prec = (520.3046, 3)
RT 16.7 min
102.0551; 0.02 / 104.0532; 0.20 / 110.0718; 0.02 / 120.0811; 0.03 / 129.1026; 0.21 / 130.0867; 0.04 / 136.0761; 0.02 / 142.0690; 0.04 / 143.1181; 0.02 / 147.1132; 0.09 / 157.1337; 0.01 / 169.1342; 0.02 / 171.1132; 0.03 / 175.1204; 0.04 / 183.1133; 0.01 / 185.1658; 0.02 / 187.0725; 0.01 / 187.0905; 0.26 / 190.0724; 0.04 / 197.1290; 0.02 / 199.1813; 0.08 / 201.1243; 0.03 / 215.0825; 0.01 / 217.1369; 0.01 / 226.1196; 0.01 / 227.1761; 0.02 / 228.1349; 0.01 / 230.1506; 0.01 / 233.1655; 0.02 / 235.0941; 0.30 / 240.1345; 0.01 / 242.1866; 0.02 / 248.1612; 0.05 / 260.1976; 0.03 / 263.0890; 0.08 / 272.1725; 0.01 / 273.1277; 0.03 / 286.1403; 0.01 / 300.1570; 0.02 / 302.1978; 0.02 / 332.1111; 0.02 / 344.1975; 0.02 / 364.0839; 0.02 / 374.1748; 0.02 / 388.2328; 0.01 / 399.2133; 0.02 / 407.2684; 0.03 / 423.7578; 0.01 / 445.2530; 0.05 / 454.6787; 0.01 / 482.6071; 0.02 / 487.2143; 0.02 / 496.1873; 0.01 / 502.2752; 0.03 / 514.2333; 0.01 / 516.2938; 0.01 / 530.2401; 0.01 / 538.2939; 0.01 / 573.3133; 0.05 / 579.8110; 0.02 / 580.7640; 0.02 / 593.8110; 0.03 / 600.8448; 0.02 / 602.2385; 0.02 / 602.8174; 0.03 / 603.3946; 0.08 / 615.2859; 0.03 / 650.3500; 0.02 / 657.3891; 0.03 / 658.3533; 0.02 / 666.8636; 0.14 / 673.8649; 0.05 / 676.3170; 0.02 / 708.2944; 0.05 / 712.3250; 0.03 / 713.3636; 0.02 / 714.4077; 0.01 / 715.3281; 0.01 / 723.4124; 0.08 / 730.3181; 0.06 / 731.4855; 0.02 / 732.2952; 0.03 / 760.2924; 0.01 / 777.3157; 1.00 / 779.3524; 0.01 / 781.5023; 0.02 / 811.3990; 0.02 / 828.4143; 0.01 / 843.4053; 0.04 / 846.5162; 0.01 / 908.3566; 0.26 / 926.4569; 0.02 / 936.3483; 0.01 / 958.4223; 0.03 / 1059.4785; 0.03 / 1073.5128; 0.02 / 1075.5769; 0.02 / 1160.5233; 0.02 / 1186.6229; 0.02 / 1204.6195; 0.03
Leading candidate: ILKENDDKPVFIK
Confidence: very strong
Modifications: none
Molecular formula: C72H119N17O21
Monoisotopic mass: 1557.8766 Da
Share of listed intensity explained: 25%
Bonds covered: 10 of 12
Matched peaks:
* 147.1132 = y(1)
* 260.1976 = y(2)
* 407.2684 = y(3)
* 603.3946 = y(5)
* 302.1978 = y(5) 2+
* 731.4855 = y(6)
* 846.5162 = y(7)
* 423.7578 = y(7) 2+
* 1075.5769 = y(9)
* 538.2939 = y(9) 2+
* 1204.6195 = y(10)
* 602.8174 = y(10) 2+
* 666.8636 = y(11) 2+
* 723.4124 = y(12) 2+
* 482.6071 = y(12) 3+
* 227.1761 = b(2)
* 828.4143 = b(7)
* 650.3500 = b(11) 2+
* 129.1026 = y(1)-H2O
* 130.0867 = y(1)-NH3
* 242.1866 = y(2)-H2O
* 1186.6229 = y(10)-H2O
* 593.8110 = y(10)-H2O 2+
* 658.3533 = y(11)-NH3 2+
* 714.4077 = y(12)-H2O 2+
* 169.1342 = b(3)-H2O 2+
* 811.3990 = b(7)-NH3
* 199.1813 = a(2)
* 102.0551 = Imm-E
* 120.0811 = Imm-F
Another precursor seems to contribute: LGEVTTDLDTDSHR, charge 3, m/z 520.25; its peaks: b(2) 171.1132, y(1) 175.1204, b(3) 300.1570, y(3) 399.2133, y(5) 615.2859, y(6) 730.3181, y(8) 958.4223, y(9) 1059.4785, y(10) 1160.5233

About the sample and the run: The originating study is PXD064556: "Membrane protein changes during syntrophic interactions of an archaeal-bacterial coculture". Species listed for the study: Nitratidesulfovibrio vulgaris str. Hildenborough and Methanococcus maripaludis S2. Conditions of this sample: material: whole cells; medium: CCMA medium, anaerobic, 37 °C; time: stationary phase. The digesting enzyme was trypsin. Which instrument and fragmentation? Orbitrap Exploris 480 and HCD.